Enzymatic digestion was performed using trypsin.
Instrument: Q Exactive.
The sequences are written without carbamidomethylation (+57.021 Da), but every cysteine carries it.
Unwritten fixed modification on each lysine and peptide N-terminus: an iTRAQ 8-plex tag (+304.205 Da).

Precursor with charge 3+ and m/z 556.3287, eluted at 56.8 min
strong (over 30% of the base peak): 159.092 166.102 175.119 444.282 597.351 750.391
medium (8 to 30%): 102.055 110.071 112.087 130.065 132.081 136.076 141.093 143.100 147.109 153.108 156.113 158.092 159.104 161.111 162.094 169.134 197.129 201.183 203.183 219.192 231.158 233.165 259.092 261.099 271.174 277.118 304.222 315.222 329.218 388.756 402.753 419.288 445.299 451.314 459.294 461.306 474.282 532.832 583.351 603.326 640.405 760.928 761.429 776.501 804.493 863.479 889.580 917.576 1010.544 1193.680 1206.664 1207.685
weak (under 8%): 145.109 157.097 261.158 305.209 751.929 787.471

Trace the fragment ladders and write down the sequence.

With m/z 556.3287 and charge 3+, the precursor has a neutral mass of 1665.964 Da.

y series from the C-terminal end, starting value H2O + H+ (19.018):
y1 175.119: +156.101 = R
y3 474.282: +299.163 = maybe L/I + W; order not shown
y4 603.326: +129.044 = E
y5 750.391: +147.065 = F
y6 863.479: +113.088 = L/I
y7 1010.544: +147.065 = F
y9 1206.664: +196.120 = maybe P + V; order not shown
Between the last y ion and the whole peptide (MH+): 460.31 = R with the terminal +304.21

The b-ion series, read from the N-terminus, with a start of 1.007 (one proton):
b1 461.306: +460.299 = R with the terminal +304.21
b ion 804.493: +343.187 = an unread stretch
b ion 917.576: +113.083 = L/I
b ion 1193.680: +276.104 = maybe E + F; order not shown
Delta (MH+ - H2O - last b): 455.28 = an unread stretch

What the steps support is R(196.120 Da)FLFE(299.163 Da)R; they leave the rest open. Mass does not tell L from I, so L stands for either.

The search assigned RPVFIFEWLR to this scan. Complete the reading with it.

Gap 196.120 -> PV (196.121)
Gap 299.163 -> WL (299.163)
The peptide's calculated mass is 1665.966 Da.

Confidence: 0.99
Interpreted peaks:
102.055,E immonium
112.087,R-NH3 immonium
158.092,y1-NH3
159.092,W immonium
169.134,PV-CO internal
175.119,y1
197.129,PV internal
231.158,b1²⁺
233.165,FI-CO internal
261.158,FI internal
271.174,y2-NH3
277.118,FE internal
305.209,cleaved tag
329.218,b3²⁺
402.753,b4²⁺
459.294,b5²⁺
461.306,b1
474.282,y3
532.832,b6²⁺
597.351,b7²⁺
603.326,y4
640.405,b3-NH3
750.391,y5
776.501,a4
787.471,b4-NH3
804.493,b4
863.479,y6
917.576,b5
1010.544,y7
1193.680,b7
1206.664,y9